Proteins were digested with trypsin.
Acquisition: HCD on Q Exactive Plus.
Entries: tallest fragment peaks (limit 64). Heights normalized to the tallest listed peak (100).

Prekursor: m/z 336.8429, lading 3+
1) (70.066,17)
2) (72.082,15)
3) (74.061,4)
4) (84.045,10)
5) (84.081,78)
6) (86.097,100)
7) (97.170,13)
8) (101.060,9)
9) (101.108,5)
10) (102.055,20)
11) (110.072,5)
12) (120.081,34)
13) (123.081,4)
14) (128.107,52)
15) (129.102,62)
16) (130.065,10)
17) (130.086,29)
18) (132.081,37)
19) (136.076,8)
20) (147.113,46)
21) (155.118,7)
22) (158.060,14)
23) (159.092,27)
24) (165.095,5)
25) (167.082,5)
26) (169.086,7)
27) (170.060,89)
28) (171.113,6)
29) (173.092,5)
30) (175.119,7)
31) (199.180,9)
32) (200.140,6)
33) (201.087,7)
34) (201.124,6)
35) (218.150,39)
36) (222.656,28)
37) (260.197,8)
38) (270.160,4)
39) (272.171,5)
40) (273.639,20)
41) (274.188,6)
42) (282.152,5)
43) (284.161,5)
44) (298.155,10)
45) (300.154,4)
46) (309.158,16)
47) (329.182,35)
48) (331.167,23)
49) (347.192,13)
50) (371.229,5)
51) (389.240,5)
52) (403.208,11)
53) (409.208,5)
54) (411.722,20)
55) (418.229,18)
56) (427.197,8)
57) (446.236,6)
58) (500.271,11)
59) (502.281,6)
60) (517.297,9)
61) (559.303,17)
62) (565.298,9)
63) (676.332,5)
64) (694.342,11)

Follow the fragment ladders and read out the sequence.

The 3+ precursor ion, m/z 336.8429, has neutral mass 1007.507 Da.

Series: y; read from: C-terminus; start: water plus a proton (19.018):
y1 147.113: +128.095 = K
y2 218.150: +71.037 = A
y3 347.192: +129.042 = E
y4 418.229: +71.037 = A
y5 565.298: +147.069 = F
y6 694.342: +129.044 = E
From the final y ion to the full peptide (MH+): 314.17 = perhaps K + W (order unknown)

Result: {314.17}EFAEAK, incomplete where a mass is shown.

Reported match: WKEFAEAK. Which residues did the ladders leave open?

314.17 = WK (calculated 314.174)
Its calculated mass is 1007.508 Da, and the precursor gives 1007.507.

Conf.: firm, 99%
Peak annotations:
| m/z | ion |
|---|---|
| 74.061 | y(1)^2 |
| 84.045 | Imm-E-18 |
| 84.081 | Imm-K-17 |
| 101.108 | Imm-K |
| 102.055 | Imm-E |
| 120.081 | Imm-F |
| 129.102 | y(1)-18 |
| 130.086 | y(1)-17 |
| 147.113 | y(1) |
| 159.092 | Imm-W |
| 165.095 | y(3)-18^2 |
| 200.140 | y(2)-18 |
| 201.124 | y(2)-17 |
| 218.150 | y(2) |
| 298.155 | b(2)-17 |
| 329.182 | y(3)-18 |
| 331.167 | parent-17^3 |
| 347.192 | y(3) |
| 403.208 | y(7)-17^2 |
| 411.722 | y(7)^2 |
| 418.229 | y(4) |
| 427.197 | b(3)-17 |
| 565.298 | y(5) |
| 676.332 | y(6)-18 |
| 694.342 | y(6) |